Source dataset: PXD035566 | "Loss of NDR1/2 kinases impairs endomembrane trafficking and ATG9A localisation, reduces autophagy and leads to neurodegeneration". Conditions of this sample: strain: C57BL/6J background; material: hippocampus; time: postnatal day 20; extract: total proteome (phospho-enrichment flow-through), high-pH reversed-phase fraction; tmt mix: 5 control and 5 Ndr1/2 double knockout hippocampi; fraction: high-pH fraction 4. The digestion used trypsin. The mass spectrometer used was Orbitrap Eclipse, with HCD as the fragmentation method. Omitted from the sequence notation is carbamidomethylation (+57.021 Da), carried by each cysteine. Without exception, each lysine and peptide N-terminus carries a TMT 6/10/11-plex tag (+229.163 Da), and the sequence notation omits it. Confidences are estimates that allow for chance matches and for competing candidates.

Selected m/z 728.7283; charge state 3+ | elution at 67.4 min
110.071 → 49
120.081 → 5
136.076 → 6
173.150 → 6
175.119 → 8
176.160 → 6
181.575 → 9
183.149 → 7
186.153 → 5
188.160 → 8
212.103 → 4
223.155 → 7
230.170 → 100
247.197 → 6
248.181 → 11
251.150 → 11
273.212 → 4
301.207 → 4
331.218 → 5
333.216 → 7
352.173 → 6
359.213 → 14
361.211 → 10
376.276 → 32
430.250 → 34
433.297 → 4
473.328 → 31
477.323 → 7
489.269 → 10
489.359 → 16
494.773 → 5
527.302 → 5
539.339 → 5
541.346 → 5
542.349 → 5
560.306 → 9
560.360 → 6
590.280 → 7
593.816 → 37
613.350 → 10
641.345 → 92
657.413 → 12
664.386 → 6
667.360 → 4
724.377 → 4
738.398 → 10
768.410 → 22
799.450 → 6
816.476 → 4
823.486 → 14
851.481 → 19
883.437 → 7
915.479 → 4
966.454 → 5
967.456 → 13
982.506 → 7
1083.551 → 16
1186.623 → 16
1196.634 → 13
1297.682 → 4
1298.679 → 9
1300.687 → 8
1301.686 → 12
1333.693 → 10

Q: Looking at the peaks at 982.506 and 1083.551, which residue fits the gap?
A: The difference is 101.045, which corresponds to threonine (T), residue mass 101.048.

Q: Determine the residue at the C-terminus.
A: Arginine, i.e. R.

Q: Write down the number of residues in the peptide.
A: Length: 18 residues.

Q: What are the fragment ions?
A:
175.119  y1+
667.360  y6+
768.410  y7+
883.437  y8+
982.506  y9+
1083.551  y10+
1196.634  y11+
1333.693  y12+
359.213  b1+
430.250  b2+
527.302  b3+
641.345  b4+
738.398  b5+
851.481  b6+
494.773  b7++
352.173  y3-NH3+
331.218  a1+
613.350  a4+
823.486  a6+
110.071  imm(H)
230.170  cleaved tag

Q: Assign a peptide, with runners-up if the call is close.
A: EAPNPIHLTVDTGLQHGR
Match confidence: 0.99
Alternatives: none found